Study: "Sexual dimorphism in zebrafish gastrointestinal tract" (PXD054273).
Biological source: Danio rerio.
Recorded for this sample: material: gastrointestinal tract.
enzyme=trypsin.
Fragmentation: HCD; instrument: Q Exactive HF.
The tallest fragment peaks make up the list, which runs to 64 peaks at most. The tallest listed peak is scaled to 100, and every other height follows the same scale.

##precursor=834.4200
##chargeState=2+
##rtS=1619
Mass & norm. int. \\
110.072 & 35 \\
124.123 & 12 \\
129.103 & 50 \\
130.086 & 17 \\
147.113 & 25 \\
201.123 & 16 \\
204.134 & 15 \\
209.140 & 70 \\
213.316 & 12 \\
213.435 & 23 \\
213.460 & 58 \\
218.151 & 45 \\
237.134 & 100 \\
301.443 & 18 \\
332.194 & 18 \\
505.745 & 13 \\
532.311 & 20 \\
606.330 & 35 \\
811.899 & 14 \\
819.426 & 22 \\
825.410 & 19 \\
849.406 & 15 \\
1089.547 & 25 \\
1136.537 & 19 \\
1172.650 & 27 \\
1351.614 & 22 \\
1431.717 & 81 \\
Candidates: {"HVGD[Carbamidomethyl]LGNVTADASGVAK": "speculative, 35%"}
Labelled peaks:
b2: 237.13
y15: 1431.72
a2: 209.14
y1-H2O: 129.10
y2: 218.15
imm. H: 110.07
y12: 1089.55
y1: 147.11
b14: 1351.61
y9: 819.43
y6: 532.31
b11: 1136.54
prec-H2O++: 825.41
y1-NH3: 130.09
y2-NH3: 201.12
b8: 849.41